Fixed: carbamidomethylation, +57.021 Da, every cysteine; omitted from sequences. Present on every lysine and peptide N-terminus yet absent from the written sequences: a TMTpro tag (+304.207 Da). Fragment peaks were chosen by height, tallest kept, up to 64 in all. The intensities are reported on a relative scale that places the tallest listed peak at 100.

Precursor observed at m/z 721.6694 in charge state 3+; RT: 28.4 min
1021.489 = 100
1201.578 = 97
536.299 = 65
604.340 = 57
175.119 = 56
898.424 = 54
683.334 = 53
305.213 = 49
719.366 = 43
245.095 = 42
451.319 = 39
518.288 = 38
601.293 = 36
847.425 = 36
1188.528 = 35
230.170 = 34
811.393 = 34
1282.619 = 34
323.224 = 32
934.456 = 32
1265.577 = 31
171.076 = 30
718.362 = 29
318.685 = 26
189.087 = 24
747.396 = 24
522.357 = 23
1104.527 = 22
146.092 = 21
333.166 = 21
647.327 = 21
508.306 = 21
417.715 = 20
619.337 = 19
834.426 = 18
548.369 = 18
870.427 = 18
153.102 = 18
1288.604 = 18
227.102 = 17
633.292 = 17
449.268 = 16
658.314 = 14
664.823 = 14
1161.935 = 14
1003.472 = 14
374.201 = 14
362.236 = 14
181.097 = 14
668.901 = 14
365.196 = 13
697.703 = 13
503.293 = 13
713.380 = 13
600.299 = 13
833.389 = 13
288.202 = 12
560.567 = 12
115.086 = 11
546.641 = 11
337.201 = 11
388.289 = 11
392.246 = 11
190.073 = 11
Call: SGSM[+15.9949]QSPM[+15.9949]SSQDTSQLR
Match probability: 99%
Competing matches: n/a
Molecular formula: C78[13C]7H144N24[15N]2O35S2
Monoisotopic mass: 2161.9904 Da
Precursor mass error: -1.9 ppm
Explained intensity: 64%
Backbone bonds with an ion: 14 of 16
From protein: von Willebrand factor A domain-containing protein 5A (VWA5A, O00534)
Residues whose order the peaks leave open: P7-M8, S14-Q15
Labelled peaks:
171.076  int TS-18
175.119  y1
189.087  int TS
245.095  int PM[+15.9949]
288.202  y2
305.213  intact tag
392.246  b1
449.268  b2
503.293  y4
508.306  a3
518.288  b3-18
536.299  b3
601.293  y11-64^2+
604.340  y5
619.337  b4-64
633.292  y11^2+
683.334  b4
719.366  y6
747.396  b5-64
811.393  b5
834.426  b6-64
847.425  y7
870.427  a6
898.424  b6
934.456  y8
1003.472  y9-18
1021.489  y9
1104.527  y10-64
1201.578  y11-64
1265.577  y11
1288.604  y12-64

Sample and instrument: Sample from Homo sapiens. The proteins were cleaved with trypsin. MS/MS on Orbitrap Exploris 480, fragmentation by HCD.